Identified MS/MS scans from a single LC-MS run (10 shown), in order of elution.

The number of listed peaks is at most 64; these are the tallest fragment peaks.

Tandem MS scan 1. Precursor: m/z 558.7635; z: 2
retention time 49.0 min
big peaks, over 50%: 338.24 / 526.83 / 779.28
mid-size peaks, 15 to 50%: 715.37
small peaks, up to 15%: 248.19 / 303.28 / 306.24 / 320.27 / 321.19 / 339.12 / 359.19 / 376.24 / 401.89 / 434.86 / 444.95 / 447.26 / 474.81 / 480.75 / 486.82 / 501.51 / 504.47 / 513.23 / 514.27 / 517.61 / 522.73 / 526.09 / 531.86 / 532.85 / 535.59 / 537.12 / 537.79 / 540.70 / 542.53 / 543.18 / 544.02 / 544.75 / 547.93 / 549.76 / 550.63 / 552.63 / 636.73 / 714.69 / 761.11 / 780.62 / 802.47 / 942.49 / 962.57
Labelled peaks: 321.19 [y2-NH3]; 338.24 [y2]; 549.76 [precursor-H2O++]; 779.28 [b5]
Rank 1: (tmt)-EGM(ox)TDYR, probability 85%
PTMs: a TMT 6/10/11-plex tag on the N-terminus and oxidation on M3
Chemical formula: C43[13C]4H74N11[15N]O17S
From protein: 60S ribosomal protein L5 (PAPYR_5505, A0ABQ8UHN3)

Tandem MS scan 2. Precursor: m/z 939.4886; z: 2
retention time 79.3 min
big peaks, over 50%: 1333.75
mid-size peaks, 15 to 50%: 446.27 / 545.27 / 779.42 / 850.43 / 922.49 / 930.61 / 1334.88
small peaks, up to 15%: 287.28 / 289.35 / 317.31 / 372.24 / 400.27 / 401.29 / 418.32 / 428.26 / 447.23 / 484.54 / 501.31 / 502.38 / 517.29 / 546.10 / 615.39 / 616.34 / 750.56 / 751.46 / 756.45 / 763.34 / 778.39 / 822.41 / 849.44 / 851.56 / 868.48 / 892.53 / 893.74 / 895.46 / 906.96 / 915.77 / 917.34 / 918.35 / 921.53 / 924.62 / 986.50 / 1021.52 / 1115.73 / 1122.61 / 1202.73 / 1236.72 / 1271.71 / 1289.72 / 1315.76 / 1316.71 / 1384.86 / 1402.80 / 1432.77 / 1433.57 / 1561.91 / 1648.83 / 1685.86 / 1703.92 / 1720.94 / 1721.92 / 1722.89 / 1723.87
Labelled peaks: 289.35 [a1]; 317.31 [b1]; 372.24 [y3-NH3]; 418.32 [a2]; 428.26 [b2-H2O]; 446.27 [b2]; 447.23 [b2 iso1]; 517.29 [a3]; 545.27 [b3]; 546.10 [b3 iso1]; 756.45 [b5]; 763.34 [y7]; 892.53 [y8]; 930.61 [precursor-H2O++]; 986.50 [b7]; 1021.52 [y9]; 1115.73 [b8]; 1122.61 [y10]; 1202.73 [b9]; 1236.72 [y11]; 1271.71 [b10-H2O]; 1289.72 [b10]; 1315.76 [y12-H2O]; 1333.75 [y12]; 1334.88 [y12 iso1]; 1384.86 [b11-H2O]; 1402.80 [b11]; 1432.77 [y13]; 1433.57 [y13 iso1]; 1561.91 [y14]; 1685.86 [b14-H2O]; 1703.92 [b14]
Rank 1: (tmt)-SEVPNTEESSISTLR, probability 99%
PTMs: a TMT 6/10/11-plex tag on the N-terminus
Chemical formula: C75[13C]4H133N20[15N]O31
From protein: Uncharacterized protein (PAPYR_6280, A0ABQ8UFH3)

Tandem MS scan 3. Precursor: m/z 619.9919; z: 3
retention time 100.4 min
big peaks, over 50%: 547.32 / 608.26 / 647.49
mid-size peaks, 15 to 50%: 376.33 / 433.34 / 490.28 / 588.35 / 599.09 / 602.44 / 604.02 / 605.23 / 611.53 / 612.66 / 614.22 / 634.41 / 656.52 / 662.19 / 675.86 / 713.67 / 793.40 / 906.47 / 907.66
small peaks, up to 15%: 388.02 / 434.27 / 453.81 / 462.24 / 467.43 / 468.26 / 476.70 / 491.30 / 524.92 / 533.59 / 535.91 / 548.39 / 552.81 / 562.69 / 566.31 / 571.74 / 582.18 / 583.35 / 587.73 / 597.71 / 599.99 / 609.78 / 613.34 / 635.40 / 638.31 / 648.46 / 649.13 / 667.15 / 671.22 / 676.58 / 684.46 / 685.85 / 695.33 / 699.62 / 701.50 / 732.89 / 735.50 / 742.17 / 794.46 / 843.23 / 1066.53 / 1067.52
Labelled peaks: 376.33 [y1]; 433.34 [y2]; 434.27 [y2 iso1]; 476.70 [y8++]; 490.28 [y3]; 491.30 [y3 iso1]; 533.59 [y9++ or b7++]; 547.32 [y4]; 548.39 [y4 iso1]; 599.09 [y10++]; 604.02 [b9-H2O++]; 614.22 [precursor-H2O+++]; 634.41 [y5]; 635.40 [y5 iso1]; 647.49 [b10-H2O++]; 656.52 [b10++]; 675.86 [b11-H2O++]; 713.67 [b12++]; 732.89 [b13-H2O++]; 735.50 [y6]; 742.17 [b13++]; 793.40 [b5]; 794.46 [b5 iso1]; 906.47 [b6]; 1066.53 [b7]
Rank 1: (tmt)-GEFVMIC(cam)GTSGGGK(tmt), probability 99%
PTMs: a TMT 6/10/11-plex tag on the N-terminus, carbamidomethylation on C7 and a TMT 6/10/11-plex tag on K14
Chemical formula: C74[13C]8H134N18[15N]2O24S2
From protein: ABC transporter H family member 2 (PAPYR_7262, A0ABQ8UHH4)

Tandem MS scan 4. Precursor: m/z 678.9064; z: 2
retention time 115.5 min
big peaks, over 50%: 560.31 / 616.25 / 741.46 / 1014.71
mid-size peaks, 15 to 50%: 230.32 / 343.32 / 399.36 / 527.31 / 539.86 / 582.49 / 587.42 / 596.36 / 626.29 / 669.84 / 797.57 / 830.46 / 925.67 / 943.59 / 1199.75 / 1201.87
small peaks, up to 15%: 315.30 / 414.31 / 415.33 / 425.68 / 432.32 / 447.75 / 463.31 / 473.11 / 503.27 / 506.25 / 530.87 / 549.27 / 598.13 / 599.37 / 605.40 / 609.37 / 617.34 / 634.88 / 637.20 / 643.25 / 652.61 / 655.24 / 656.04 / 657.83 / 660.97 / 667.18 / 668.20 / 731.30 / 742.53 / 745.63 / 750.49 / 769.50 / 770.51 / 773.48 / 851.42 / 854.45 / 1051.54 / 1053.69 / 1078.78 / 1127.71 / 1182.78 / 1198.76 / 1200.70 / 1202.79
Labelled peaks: 315.30 [a1]; 343.32 [b1]; 414.31 [b2]; 432.32 [y4]; 503.27 [y5]; 527.31 [b3]; 599.37 [y6-NH3]; 616.25 [y6]; 617.34 [y6 iso1]; 626.29 [b4]; 669.84 [precursor-H2O++]; 731.30 [y7]; 741.46 [b5]; 742.53 [b5 iso1]; 830.46 [y8]; 854.45 [b6]; 925.67 [b7]; 943.59 [y9]; 1014.71 [y10]; 1053.69 [b9]; 1182.78 [b10]
Rank 1: (tmt)-IALVDLAGAER, probability 99%
PTMs: a TMT 6/10/11-plex tag on the N-terminus
Chemical formula: C57[13C]4H106N15[15N]O18
From protein: ATP-dependent rRNA helicase RRP3 (PAPYR_2533, A0ABQ8URX5)

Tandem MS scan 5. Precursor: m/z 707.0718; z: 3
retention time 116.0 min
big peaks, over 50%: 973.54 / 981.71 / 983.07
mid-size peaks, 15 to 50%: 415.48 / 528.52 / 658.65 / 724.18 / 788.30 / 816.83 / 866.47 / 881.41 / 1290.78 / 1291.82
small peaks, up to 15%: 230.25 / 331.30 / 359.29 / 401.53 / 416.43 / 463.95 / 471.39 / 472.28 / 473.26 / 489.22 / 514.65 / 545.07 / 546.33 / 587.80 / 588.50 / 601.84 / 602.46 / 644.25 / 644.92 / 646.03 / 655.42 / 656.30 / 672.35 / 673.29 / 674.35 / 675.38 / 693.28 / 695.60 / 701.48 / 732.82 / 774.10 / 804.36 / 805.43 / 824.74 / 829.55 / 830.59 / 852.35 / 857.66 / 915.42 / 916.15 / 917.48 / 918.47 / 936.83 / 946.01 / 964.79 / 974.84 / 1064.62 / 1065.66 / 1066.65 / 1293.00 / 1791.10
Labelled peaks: 331.30 [a1]; 359.29 [b1]; 415.48 [b3++]; 471.39 [y4-NH3]; 472.28 [b2]; 528.52 [b5++]; 587.80 [y13+++]; 588.50 [y10-H2O++]; 601.84 [b6++]; 655.42 [y6-H2O]; 656.30 [y6-NH3]; 658.65 [b7++]; 673.29 [y6]; 701.48 [precursor-H2O+++]; 724.18 [b8++]; 788.30 [b9++]; 804.36 [y7]; 805.43 [y7 iso1]; 816.83 [b10++]; 824.74 [y12++]; 829.55 [b3]; 830.59 [b3 iso1]; 866.47 [b11++]; 881.41 [y13++]; 917.48 [y8]; 918.47 [y8 iso1]; 973.54 [b13++]; 1064.62 [y9]; 1065.66 [y9 iso1]; 1290.78 [y11]
Rank 1: (tmt)-ELK(tmt)PEFLMQGVVDR, probability 99%
PTMs: a TMT 6/10/11-plex tag on the N-terminus and a TMT 6/10/11-plex tag on K3
Chemical formula: C90[13C]8H161N21[15N]2O26S
From protein: Actin-binding protein F (PAPYR_115, A0ABQ8UXR4)

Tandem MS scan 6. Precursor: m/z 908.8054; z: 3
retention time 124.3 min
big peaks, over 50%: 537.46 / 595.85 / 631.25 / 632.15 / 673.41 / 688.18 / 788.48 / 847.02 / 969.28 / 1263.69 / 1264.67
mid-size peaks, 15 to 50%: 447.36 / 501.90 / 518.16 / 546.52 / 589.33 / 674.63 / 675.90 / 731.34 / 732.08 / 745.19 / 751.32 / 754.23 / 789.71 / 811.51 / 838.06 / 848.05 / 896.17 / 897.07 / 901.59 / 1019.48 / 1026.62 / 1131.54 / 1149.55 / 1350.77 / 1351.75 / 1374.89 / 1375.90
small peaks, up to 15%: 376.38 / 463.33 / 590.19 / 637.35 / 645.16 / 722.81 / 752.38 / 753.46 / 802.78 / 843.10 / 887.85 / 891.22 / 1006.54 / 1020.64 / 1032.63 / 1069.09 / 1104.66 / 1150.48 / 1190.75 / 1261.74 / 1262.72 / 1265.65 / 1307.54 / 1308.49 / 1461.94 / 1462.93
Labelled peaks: 447.36 [y4]; 518.16 [y5]; 546.52 [b9++]; 589.33 [y6]; 590.19 [y6 iso1]; 632.15 [y12++]; 675.90 [y13++]; 688.18 [b12++ or y7]; 731.34 [b13++]; 751.32 [b5]; 752.38 [b5 iso1]; 901.59 [b7-H2O]; 1006.54 [y10]; 1019.48 [b18++]; 1149.55 [y11-NH3]; 1150.48 [y11-NH3 iso1]; 1190.75 [b10]; 1261.74 [b11]; 1263.69 [y12]; 1264.67 [y12 iso1]; 1350.77 [y13]; 1374.89 [b12]; 1375.90 [b12 iso1]; 1461.94 [b13]; 1462.93 [b13 iso1]
Rank 1: (tmt)-TTFTAPATAVALSPC(cam)GNFVAAGSQR, probability 99%
PTMs: a TMT 6/10/11-plex tag on the N-terminus and carbamidomethylation on C15
Chemical formula: C116[13C]4H191N32[15N]O37S
From protein: U3 small nucleolar RNA-associated protein 21 (PAPYR_10225, A0ABQ8U6E8)

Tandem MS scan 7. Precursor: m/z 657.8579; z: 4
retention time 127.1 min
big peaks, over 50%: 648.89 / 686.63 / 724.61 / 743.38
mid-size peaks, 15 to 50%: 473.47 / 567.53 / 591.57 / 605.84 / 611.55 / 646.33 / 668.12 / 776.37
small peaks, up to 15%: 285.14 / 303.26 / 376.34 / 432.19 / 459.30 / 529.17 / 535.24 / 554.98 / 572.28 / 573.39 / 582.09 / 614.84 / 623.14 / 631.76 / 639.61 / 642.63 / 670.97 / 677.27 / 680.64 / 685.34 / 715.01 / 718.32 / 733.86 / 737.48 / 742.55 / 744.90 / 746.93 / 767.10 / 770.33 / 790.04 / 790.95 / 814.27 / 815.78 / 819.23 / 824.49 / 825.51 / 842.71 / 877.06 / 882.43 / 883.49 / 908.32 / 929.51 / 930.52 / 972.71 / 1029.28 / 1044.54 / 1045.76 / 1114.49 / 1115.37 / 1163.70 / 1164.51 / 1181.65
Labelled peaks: 303.26 [y2]; 459.30 [y4]; 473.47 [b4++ or b2]; 529.17 [b9+++]; 554.98 [b5++]; 567.53 [b10+++]; 572.28 [y5]; 591.57 [y10++]; 605.84 [b11+++]; 611.55 [b6++]; 648.89 [b12+++]; 668.12 [b7++]; 685.34 [y6]; 686.63 [b13+++]; 724.61 [b8++]; 743.38 [b15+++]; 776.37 [b16+++]; 842.71 [y14++]; 929.51 [y8]; 930.52 [y8 iso1]; 972.71 [b12++]; 1029.28 [b13++]; 1044.54 [y9]; 1114.49 [b15++]; 1181.65 [y10]
Rank 1: (tmt)-ENK(tmt)DYLLLHDDELLGVFH, probability 99%
PTMs: a TMT 6/10/11-plex tag on the N-terminus and a TMT 6/10/11-plex tag on K3
Chemical formula: C115[13C]8H188N26[15N]2O35
From protein: Chaperonin 10 (PAPYR_1229, A0ABQ8USF9)

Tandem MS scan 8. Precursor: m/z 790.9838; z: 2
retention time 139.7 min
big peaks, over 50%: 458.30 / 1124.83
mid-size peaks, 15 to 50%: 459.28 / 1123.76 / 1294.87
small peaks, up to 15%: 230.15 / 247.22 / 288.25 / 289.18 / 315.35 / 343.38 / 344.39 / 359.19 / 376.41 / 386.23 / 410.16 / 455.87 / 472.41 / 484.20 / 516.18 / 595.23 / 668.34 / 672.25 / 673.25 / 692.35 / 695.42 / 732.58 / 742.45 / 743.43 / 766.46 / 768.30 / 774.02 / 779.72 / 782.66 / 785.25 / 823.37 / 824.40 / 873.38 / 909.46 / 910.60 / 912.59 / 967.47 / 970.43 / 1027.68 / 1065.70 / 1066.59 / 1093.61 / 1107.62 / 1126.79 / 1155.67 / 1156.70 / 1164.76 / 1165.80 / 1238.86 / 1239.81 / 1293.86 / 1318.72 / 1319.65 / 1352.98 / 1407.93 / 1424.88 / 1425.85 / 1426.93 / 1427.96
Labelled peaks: 288.25 [y2]; 315.35 [a1]; 343.38 [b1]; 458.30 [b2]; 459.28 [b2 iso1]; 1065.70 [b8]; 1123.76 [y10]; 1164.76 [b9]; 1238.86 [y11]; 1293.86 [b10]
Rank 1: (tmt)-LDPLQLGVVEIR, probability 99%
PTMs: a TMT 6/10/11-plex tag on the N-terminus
Chemical formula: C69[13C]4H126N17[15N]O20
From protein: Cysteine proteinase (PAPYR_1225, A0ABQ8USF3)

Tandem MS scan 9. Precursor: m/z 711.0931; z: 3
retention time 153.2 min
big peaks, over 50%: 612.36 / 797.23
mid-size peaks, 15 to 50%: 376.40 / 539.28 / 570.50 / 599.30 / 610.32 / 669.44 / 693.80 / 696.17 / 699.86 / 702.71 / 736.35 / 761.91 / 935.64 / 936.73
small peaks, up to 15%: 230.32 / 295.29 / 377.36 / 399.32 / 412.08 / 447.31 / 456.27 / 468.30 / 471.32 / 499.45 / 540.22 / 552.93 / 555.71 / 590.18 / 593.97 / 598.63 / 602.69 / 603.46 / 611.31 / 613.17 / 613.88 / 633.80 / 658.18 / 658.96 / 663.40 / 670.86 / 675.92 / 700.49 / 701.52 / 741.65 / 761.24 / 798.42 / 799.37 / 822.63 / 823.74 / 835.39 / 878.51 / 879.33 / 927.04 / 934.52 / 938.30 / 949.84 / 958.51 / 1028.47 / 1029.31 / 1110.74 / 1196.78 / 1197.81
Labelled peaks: 376.40 [y1]; 377.36 [y1 iso1]; 468.30 [b7++]; 471.32 [a3]; 499.45 [b3]; 539.28 [y2]; 540.22 [y2 iso1]; 593.97 [b10-H2O++]; 599.30 [y9++]; 610.32 [y3]; 611.31 [y3 iso1]; 696.17 [b12++]; 761.91 [b13++]; 797.23 [b14++]; 798.42 [y5]; 799.37 [y5 iso1]; 822.63 [b6]; 823.74 [b6 iso1]; 878.51 [b15++]; 935.64 [b7]; 936.73 [b7 iso1]; 1028.47 [y7]
Rank 1: (tmt)-GLVPLLIPATEGMAYK(tmt), probability 99%
PTMs: a TMT 6/10/11-plex tag on the N-terminus and a TMT 6/10/11-plex tag on K16
Chemical formula: C94[13C]8H169N19[15N]2O25S
From protein: Fido domain-containing protein (PAPYR_2254, A0ABQ8URZ6)

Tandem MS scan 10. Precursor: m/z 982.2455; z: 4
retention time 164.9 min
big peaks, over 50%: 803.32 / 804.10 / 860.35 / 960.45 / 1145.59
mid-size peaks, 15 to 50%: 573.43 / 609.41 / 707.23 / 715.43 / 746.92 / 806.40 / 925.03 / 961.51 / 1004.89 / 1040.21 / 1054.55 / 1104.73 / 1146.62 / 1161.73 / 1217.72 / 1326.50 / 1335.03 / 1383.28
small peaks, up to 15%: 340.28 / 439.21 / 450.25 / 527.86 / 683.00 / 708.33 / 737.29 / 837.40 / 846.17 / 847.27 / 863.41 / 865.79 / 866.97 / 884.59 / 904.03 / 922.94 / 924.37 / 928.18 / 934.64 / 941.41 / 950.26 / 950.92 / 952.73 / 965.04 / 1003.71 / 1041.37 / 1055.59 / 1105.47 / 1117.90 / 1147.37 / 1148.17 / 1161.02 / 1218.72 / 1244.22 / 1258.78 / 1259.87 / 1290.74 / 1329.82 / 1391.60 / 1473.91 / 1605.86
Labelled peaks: 450.25 [y3]; 527.86 [b8++]; 573.43 [y9++]; 609.41 [b9++]; 683.00 [b10++]; 707.23 [y5]; 708.33 [y5 iso1]; 715.43 [b5]; 746.92 [b11++]; 806.40 [y6]; 904.03 [y15++]; 941.41 [b7]; 1003.71 [b16++]; 1004.89 [y17++]; 1040.21 [y18++]; 1054.55 [b8]; 1055.59 [b8 iso1]; 1104.73 [y19++]; 1117.90 [b18++]; 1145.59 [y9]; 1146.62 [y9 iso1]; 1161.02 [y20++]; 1217.72 [y21++ or b9]; 1258.78 [y10]; 1259.87 [y10 iso1]; 1329.82 [y11]; 1335.03 [b22++]; 1391.60 [b23++]; 1605.86 [b12]
Rank 1: (tmt)-GTAQQPEIYFQLLEASNNEYAALPEIVQEQM(ox)R, probability 99%
PTMs: a TMT 6/10/11-plex tag on the N-terminus and oxidation on M31
Chemical formula: C170[13C]4H270N43[15N]O57S

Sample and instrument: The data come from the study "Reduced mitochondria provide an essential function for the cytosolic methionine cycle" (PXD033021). Species of origin: Paratrimastix pyriformis. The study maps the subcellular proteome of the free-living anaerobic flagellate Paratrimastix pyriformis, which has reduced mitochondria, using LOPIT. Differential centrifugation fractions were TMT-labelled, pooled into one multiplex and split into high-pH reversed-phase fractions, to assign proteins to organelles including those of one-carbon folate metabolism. The sample: material: cells; tmt channels: differential centrifugation subcellular fractions (LOPIT). The sample was digested using trypsin. Data were collected with CID fragmentation on Orbitrap Fusion. Fragment masses are of low resolution, good to about 0.5 m/z.